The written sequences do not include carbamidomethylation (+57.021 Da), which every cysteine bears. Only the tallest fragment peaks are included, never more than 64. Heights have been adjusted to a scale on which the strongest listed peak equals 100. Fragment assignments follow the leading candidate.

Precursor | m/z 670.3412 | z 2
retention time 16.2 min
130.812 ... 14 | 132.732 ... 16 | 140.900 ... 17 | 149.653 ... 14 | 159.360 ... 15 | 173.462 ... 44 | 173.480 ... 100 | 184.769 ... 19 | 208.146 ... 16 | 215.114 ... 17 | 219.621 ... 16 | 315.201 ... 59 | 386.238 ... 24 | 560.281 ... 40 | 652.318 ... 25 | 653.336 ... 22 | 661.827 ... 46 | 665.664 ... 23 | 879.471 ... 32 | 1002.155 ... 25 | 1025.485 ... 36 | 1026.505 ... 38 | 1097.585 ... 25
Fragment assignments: a2 at 215.114; y3 at 315.201; y4 at 386.238; p-NH3(2+) at 661.827; y8 at 879.471; b9 at 1025.485; y10 at 1097.585
Sequences that fit:
1. NQAFHQEVAPAK - 0.75
2. another sequence or form - 0.25

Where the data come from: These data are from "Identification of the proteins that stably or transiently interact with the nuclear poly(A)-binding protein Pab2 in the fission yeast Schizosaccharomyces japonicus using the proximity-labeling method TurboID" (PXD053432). organism=Schizosaccharomyces japonicus. Sample conditions: material: vegetative cells; genotype: Pab2-TurboID fusion; treatment: bait: Pab2-TurboID proximity labeling; extract: streptavidin enrichment of biotinylated proteins. Peptides were produced with trypsin as the protease. Precursors were fragmented using HCD; instrument: Orbitrap Fusion.